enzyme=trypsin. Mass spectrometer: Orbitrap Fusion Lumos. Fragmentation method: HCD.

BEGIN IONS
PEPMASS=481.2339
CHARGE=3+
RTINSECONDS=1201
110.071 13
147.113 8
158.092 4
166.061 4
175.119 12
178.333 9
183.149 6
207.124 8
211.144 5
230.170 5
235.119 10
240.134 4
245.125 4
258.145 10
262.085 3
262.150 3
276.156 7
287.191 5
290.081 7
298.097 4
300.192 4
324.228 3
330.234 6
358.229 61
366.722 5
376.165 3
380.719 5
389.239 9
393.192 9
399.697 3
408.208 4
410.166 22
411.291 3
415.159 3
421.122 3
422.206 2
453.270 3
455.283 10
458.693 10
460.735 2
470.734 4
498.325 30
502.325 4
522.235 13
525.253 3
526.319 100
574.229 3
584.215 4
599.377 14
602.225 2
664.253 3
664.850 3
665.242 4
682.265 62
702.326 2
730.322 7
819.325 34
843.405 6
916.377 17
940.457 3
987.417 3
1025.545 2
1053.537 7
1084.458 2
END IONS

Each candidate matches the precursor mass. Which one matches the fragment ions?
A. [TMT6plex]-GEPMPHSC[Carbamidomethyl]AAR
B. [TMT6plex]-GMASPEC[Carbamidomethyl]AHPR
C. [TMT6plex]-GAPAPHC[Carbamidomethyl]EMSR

C, peptide [TMT6plex]-GAPAPHC[Carbamidomethyl]EMSR.

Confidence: confident
Marked peaks: y1 = 175.119, y2 = 262.150, y3 = 393.192, y4 = 522.235, y5 = 682.265, y6 = 819.325, y6++ = 410.166, y7 = 916.377, y7++ = 458.693, y8 = 987.417, y9 = 1084.458, b1 = 287.191, b2 = 358.229, b3 = 455.283, b4 = 526.319, b6++ = 380.719, b7++ = 460.735, b8++ = 525.253, y1-NH3 = 158.092, y2-NH3 = 245.125, y3-NH3 = 376.165, y5-H2O = 664.253, y5-NH3 = 665.242, a2 = 330.234, a4 = 498.325, int. PH-CO = 207.124, int. PH = 235.119, int. APA = 240.134, int. C[Carbamidomethyl]E-CO = 262.085, int. C[Carbamidomethyl]E = 290.081, int. HC[Carbamidomethyl] = 298.097, int. C[Carbamidomethyl]EM = 421.122, imm(H) = 110.071, intact tag = 230.170